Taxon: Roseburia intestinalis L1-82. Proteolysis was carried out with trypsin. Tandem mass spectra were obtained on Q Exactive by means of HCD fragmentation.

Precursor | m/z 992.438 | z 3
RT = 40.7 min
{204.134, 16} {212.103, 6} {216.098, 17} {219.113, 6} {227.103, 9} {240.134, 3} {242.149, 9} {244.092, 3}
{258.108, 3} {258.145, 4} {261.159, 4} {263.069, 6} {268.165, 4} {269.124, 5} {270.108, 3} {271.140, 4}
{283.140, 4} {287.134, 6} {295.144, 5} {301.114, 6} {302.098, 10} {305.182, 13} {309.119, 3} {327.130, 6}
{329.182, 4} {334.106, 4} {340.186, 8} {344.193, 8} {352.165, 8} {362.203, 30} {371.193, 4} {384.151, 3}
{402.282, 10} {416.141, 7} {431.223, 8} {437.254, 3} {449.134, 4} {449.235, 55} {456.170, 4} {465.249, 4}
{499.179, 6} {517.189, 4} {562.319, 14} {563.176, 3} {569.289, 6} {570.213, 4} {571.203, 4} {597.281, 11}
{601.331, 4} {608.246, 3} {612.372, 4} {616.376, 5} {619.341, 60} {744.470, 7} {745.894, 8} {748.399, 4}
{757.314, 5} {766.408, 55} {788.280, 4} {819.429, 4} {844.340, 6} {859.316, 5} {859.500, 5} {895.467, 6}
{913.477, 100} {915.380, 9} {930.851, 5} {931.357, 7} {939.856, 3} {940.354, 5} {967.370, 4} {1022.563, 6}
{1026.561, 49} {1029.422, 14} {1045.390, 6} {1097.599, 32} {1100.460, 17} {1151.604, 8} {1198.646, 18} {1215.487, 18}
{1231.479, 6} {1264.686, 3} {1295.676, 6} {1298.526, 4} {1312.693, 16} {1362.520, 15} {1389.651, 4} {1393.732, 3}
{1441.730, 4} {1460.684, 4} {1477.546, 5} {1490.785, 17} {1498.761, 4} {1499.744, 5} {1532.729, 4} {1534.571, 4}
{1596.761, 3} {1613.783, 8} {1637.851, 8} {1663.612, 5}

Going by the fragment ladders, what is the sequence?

Precursor at m/z 992.438 and 3+, hence neutral mass 2974.292 Da.

Beginning at water plus a proton (19.018), read the y ions from the C-terminus:
y2 204.134: +185.116 = tentatively G + K, order unknown
y3 305.182: +101.048 = T
y4 362.203: +57.021 = G
y5 449.235: +87.032 = S
y6 562.319: +113.084 = L/I
y7 619.341: +57.022 = G
y8 766.408: +147.067 = F
y9 913.477: +147.069 = F
y10 1026.561: +113.084 = L/I
y11 1097.599: +71.038 = A
y12 1198.646: +101.047 = T
y13 1312.693: +114.047 = N
y14 1441.730: +129.037 = E
y15 1498.761: +57.031 = G
y16 1613.783: +115.022 = perhaps D
Taking the last y ion from MH+ leaves 1361.52 = residues not identified by this step

With a proton (1.007) as the starting point, the b ladder from the N-terminus reads:
b(n) 242.149: +241.142 = tentatively L/I + Q, order unknown
b(n) 329.182: +87.033 = S
b(n) 597.281: +268.099 = tentatively H + M, order unknown
b(n) 757.314: +160.033 = C(+57.02)
b(n) 844.340: +87.026 = S
b(n) 915.380: +71.040 = A
b(n) 1029.422: +114.042 = N
b(n) 1100.460: +71.038 = A
b(n) 1215.487: +115.027 = D
b(n) 1362.520: +147.033 = M(+15.99)
b(n) 1477.546: +115.026 = perhaps D
b(n) 1534.571: +57.025 = G
b(n) 1663.612: +129.041 = E

These steps get as far as {241.142}S{268.099}C[Carbamidomethyl]SANADM[Oxidation]{115.026}GENTALFFGLSGT{185.116}, leaving the gaps open. Leu and Ile weigh the same, so both are written L.

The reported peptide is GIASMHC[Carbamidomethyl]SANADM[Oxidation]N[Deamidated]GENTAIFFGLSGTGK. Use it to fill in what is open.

The gap of 241.142 is GIA, calculated 241.143.
The gap of 268.099 is MH, calculated 268.099.
The gap of 115.026 is N[Deamidated], calculated 115.027.
The gap of 185.116 is GK, calculated 185.116.
Whole peptide: calculated 2974.290 Da, measured 2974.292.

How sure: 98%
Peak identities:
y9	913.477
y7	619.341
y5	449.235
y8	766.408
y10	1026.561
y11	1097.599
y4	362.203
b12	1215.487
y12	1198.646
internal NT	216.098
b11	1100.460
y2	204.134
y13	1312.693
b13	1362.520
y6	562.319
b10	1029.422
y3	305.182
b6	597.281
internal N[Deamidated]GE	302.098
b3	242.149
b9	915.380
y5-18	431.223
y16	1613.783
internal FFG	352.165
y4-18	344.193
internal N[Deamidated]GEN	416.141
b18-18^2 13C	931.357
b8	844.340
internal DM[Oxidation]	263.069
a6	569.289
internal NAD	301.114
y9-18	895.467
internal NTA	287.134
b7	757.314
b14	1477.546
b16	1663.612
b18-18^2	930.851
b18^2 13C	940.354
internal NTA-18	269.124
internal FF	295.144
b15	1534.571
internal ADM[Oxidation]N[Deamidated]	449.134
y15	1498.761
y8-18	748.399
y14	1441.730
internal GLS	258.145
b4	329.182
internal IF	261.159
b13-64	1298.526
y7-18	601.331
internal IFFG	465.249
internal ADM[Oxidation]	334.106
internal GLS-18	240.134
y16-17	1596.761
b18^2	939.856
internal EN	244.092
b12^2	608.246